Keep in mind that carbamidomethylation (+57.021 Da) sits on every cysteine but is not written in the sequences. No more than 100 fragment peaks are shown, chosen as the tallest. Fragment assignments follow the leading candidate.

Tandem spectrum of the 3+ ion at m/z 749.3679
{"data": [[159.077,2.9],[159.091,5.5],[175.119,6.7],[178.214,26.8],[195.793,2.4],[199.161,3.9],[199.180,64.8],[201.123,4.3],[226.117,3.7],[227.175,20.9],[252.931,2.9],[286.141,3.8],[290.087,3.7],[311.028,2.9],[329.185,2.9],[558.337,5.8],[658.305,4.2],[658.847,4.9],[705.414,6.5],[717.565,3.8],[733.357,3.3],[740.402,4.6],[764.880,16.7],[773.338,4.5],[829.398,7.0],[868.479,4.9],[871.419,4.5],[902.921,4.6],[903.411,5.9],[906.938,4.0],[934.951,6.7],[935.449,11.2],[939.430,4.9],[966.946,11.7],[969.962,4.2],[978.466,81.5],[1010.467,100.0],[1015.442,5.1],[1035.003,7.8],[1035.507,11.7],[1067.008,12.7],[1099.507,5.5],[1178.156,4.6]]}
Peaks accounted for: [(175.119, "y1 +R"), (558.337, "y5"), (658.847, "y10(2+)"), (764.880, "y12(2+) +PD"), (829.398, "y13(2+) +E"), (902.921, "y14(2+) +M[Oxidation]"), (966.946, "y16(2+) +GA"), (1010.467, "y17(2+) +S"), (1067.008, "y18(2+) +I"), (227.175, "b2 +II"), (934.951, "y16-64(2+)"), (978.466, "y17-64(2+)"), (1035.003, "y18-64(2+)"), (199.180, "a2"), (201.123, "int(IS)"), (329.185, "int(ISGA)"), (935.449, "y16-64(2+)+i"), (1035.507, "y18-64(2+)+i")]
Best match: IISGAM[Oxidation]EPDREYYFGQVVR
Estimated confidence: confident
Mods: oxidation on M6 | Chemical formula: C100H152N26O31S | Mass error: -0.8 ppm | Matched intensity: 75% | Bond coverage: 9 of 18 | Observed mass: 2245.082 Da | Order taken from the database: G4-A5, P8-D9, R10-F14, G15-V18

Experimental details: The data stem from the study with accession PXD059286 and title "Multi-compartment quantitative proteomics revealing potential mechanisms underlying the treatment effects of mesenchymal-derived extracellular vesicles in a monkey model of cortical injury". Origin (species): Macaca mulatta. The sample: material: depleted plasma; health: cortical injury of primary motor cortex; time: 14 days after injury (before second infusion). Proteins were subjected to digestion with trypsin. For these measurements the instrument was Orbitrap Fusion Lumos and fragmentation was done by HCD.